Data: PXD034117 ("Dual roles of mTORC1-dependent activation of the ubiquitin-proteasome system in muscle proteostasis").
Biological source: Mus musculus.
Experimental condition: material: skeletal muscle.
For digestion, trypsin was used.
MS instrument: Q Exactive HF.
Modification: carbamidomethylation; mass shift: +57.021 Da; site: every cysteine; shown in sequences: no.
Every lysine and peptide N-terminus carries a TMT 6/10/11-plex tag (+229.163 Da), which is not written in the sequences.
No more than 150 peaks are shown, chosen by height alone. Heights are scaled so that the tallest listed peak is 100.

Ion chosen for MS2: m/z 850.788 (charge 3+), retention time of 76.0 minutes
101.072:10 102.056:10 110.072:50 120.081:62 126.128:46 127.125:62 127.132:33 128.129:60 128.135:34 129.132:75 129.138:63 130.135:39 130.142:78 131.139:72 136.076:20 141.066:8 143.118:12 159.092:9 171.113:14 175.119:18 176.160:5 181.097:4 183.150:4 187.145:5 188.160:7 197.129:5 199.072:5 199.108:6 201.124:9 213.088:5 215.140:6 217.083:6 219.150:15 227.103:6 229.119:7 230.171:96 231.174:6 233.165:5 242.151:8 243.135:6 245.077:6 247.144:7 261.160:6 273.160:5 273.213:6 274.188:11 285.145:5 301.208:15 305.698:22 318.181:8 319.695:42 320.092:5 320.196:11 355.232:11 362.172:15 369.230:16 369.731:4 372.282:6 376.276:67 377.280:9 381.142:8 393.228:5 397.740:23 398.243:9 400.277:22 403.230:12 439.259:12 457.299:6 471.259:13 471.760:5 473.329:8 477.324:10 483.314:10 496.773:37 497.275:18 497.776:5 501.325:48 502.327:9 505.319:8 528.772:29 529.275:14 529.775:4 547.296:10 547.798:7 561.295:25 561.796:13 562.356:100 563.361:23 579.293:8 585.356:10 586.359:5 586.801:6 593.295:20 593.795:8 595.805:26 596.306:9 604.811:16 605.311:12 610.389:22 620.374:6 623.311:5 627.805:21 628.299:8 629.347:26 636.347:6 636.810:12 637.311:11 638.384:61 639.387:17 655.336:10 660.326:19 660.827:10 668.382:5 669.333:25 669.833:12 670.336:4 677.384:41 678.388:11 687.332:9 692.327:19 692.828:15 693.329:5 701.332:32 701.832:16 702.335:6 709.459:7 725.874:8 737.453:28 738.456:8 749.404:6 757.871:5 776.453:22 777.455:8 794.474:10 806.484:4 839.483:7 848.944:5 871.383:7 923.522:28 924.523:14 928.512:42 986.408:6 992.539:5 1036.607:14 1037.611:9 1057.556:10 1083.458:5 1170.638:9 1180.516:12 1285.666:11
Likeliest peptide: AVTHVGM[Oxidation]DESEIIFVDWK - confident, 99%
Modifications: oxidation on M7
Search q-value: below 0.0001
Observed mass: 2549.342 Da
Labelled peaks: 376.276 [y1], 562.356 [y2], 677.384 [y3], 776.453 [y4], 923.522 [y5], 1036.607 [y6], 301.208 [b1], 400.277 [b2], 501.325 [b3], 638.384 [b4], 319.695 [b4^2], 737.453 [b5], 369.230 [b5^2], 794.474 [b6], 397.740 [b6^2], 471.259 [b7^2], 528.772 [b8^2], 593.295 [b9^2], 636.810 [b10^2], 701.332 [b11^2], 757.871 [b12^2], 483.314 [b3-H2O], 620.374 [b4-H2O], 992.539 [b8-CH4SO], 627.805 [b10-H2O^2], 692.327 [b11-H2O^2], 273.213 [a1], 372.282 [a2], 473.329 [a3], 610.389 [a4], 709.459 [a5], 199.072 [internal ES-H2O], 201.124 [internal VT], 215.140 [internal EI-CO], 217.083 [internal ES], 219.150 [internal FV-CO], 233.165 [internal IF-CO], 243.135 [internal EI], 245.077 [internal DE], 247.144 [internal FV], 261.160 [internal IF], 320.092 [internal GM[Oxidation]D], 362.172 [internal FVD], 102.056 [imm. E], 110.072 [imm. H], 120.081 [imm. F], 159.092 [imm. W], 230.171 [cleaved tag], 126.128 [reporter ion], 127.125 [reporter ion], 127.132 [reporter ion], 128.129 [reporter ion], 128.135 [reporter ion], 129.132 [reporter ion], 129.138 [reporter ion], 130.135 [reporter ion], 130.142 [reporter ion], 131.139 [reporter ion], 231.174 [cleaved tag+i], 320.196 [b4^2+i], 369.731 [b5^2+i], 377.280 [y1+i], 398.243 [b6^2+i], 471.760 [b7^2+i], 502.327 [b3+i], 529.275 [b8^2+i], 529.775 [b8^2+2i], 563.361 [y2+i], 593.795 [b9^2+i], 637.311 [b10^2+i], 639.387 [b4+i], 678.388 [y3+i], 692.828 [b11-H2O^2+i], 693.329 [b11-H2O^2+2i], 701.832 [b11^2+i], 702.335 [b11^2+2i], 738.456 [b5+i], 777.455 [y4+i], 924.523 [y5+i], 1037.611 [y6+i]